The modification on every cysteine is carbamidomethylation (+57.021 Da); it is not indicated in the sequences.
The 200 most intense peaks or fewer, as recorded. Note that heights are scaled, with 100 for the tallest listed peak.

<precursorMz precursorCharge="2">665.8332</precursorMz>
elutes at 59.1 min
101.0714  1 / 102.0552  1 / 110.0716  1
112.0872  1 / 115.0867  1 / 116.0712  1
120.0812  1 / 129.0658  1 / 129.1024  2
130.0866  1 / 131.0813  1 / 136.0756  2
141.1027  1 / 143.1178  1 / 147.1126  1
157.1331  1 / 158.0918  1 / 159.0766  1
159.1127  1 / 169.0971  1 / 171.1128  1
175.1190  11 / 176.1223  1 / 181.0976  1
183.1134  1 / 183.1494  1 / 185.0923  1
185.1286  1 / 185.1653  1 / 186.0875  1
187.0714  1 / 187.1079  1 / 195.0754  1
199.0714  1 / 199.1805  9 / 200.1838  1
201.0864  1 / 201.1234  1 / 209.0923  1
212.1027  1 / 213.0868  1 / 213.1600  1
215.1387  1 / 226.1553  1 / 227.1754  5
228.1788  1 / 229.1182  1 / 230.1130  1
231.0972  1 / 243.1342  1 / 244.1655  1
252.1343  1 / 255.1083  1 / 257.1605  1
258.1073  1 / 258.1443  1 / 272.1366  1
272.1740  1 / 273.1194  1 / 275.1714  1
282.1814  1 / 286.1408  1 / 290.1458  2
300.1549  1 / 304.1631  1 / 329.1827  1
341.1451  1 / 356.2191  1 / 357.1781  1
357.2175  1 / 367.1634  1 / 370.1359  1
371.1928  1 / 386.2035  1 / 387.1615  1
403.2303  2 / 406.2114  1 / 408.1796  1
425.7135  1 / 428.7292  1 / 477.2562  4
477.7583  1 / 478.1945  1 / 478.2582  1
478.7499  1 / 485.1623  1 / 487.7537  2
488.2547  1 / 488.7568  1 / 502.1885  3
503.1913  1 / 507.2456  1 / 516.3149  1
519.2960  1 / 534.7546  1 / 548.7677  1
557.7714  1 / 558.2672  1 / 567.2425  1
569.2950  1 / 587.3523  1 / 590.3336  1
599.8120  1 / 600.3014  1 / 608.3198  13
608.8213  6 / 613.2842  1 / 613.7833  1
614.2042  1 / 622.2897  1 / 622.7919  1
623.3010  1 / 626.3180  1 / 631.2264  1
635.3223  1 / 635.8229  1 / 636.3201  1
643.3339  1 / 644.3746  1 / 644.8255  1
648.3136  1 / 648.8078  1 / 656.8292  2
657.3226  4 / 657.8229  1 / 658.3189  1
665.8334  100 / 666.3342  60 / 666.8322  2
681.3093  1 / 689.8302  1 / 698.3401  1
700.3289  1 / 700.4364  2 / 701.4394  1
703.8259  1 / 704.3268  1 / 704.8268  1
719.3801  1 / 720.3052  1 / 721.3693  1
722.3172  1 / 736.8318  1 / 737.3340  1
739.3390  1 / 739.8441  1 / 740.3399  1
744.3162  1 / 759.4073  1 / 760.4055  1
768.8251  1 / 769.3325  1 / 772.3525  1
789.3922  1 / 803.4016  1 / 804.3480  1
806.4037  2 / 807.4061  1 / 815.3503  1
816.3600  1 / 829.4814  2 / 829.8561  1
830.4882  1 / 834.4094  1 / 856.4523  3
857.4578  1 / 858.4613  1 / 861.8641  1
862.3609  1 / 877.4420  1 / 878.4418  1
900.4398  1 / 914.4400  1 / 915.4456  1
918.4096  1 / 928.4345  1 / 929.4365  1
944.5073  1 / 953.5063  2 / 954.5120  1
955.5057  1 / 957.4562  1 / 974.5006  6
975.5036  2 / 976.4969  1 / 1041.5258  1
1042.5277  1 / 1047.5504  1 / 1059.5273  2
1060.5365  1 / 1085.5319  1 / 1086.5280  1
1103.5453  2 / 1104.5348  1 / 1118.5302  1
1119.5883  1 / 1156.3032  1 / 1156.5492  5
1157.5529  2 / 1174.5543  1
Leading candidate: DRDDELAILDR [99%]
Mods: none
Mass error: -0.5 ppm
Share of listed intensity explained: 74%
Bond coverage: 10 of 10
Residues whose order the peaks leave open: none
Annotated peaks:
665.8334 parent^2
666.3342 parent^2 isotope
608.3198 y10^2
175.1190 y1
199.1805 int IL-CO
608.8213 y10^2 isotope
227.1754 int IL
1156.5492 b10
657.3226 parent-NH3^2
502.1885 b4
829.4814 y7
1157.5529 b10 isotope
700.4364 y6
290.1458 y2
403.2303 y3
1059.5273 y9
666.8322 parent^2 2nd isotope
656.8292 parent-H2O^2
1041.5258 b9
255.1083 b2-NH3
815.3503 b7
657.8229 parent-NH3^2 isotope
587.3523 y5
928.4345 b8
387.1615 b3
386.2035 y3-NH3
830.4882 y7 isotope
200.1838 int IL-CO isotope
516.3149 y4
229.1182 int LD
273.1194 y2-NH3
1042.5277 b9 isotope
944.5073 y8
599.8120 y10-NH3^2
158.0918 y1-NH3
631.2264 b5
272.1366 b2
102.0552 E immonium
243.1342 int EL
228.1788 int IL isotope
215.1387 int EL-CO
929.4365 b8 isotope
816.3600 b7 isotope
1060.5365 y9 isotope
176.1223 y1 isotope
485.1623 b4-NH3
112.0872 R-NH3 immonium
900.4398 a8
370.1359 b3-NH3
744.3162 b6
503.1913 b4 isotope
201.1234 int LD-CO
658.3189 parent-NH3^2 2nd isotope
614.2042 b5-NH3
701.4394 y6 isotope
185.1286 int LA
157.1331 int LA-CO
408.1796 b7^2

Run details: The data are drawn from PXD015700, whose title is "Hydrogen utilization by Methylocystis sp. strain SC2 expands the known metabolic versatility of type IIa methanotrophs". Biological source: Methylocystis hydrogenophila. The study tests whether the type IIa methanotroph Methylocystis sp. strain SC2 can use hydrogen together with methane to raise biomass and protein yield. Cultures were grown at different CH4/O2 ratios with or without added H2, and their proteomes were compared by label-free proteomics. Experimental condition: strain: SC2; material: cells. The protease here was trypsin. The mass spectrometer was Q Exactive.